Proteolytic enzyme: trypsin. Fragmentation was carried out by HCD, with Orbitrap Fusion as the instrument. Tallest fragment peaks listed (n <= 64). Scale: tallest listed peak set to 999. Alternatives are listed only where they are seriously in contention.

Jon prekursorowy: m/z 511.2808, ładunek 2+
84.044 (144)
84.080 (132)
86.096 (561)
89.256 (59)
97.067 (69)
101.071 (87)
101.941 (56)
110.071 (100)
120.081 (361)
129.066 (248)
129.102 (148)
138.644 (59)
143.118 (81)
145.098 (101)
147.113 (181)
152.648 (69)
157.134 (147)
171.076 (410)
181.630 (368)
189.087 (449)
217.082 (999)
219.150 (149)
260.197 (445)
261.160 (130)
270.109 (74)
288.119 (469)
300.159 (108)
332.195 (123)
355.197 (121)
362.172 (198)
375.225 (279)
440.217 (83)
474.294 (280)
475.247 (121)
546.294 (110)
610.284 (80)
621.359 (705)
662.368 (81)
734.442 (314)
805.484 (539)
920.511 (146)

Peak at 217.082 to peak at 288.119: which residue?
The gap comes to 71.037. The residue that fits is alanine (A), residue mass 71.037.

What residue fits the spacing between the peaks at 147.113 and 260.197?
Observed 113.084, residue mass 113.084, matched to leucine or isoleucine (L/I).

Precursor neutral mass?
1020.547 Da, calculated as (m/z − 1.00728) × 2.

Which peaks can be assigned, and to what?
147.113 (y(1) +K) | 260.197 (y(2) +L) | 375.225 (y(3) +D) | 474.294 (y(4) +V) | 621.359 (y(5) +F) | 734.442 (y(6) +L) | 805.484 (y(7) +A) | 920.511 (y(8) +D) | 217.082 (b(2) +TD) | 288.119 (b(3) +A) | 129.102 (y(1)-H2O) | 270.109 (b(3)-H2O) | 189.087 (a(2)) | 261.160 (LF internal) | 332.195 (ALF internal) | 362.172 (FVD internal) | 84.080 (imm K-NH3) | 86.096 (imm L/I) | 120.081 (imm F)

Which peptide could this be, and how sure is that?
#1 TDALFVDLK | 99%

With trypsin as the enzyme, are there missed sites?
No missed cleavages.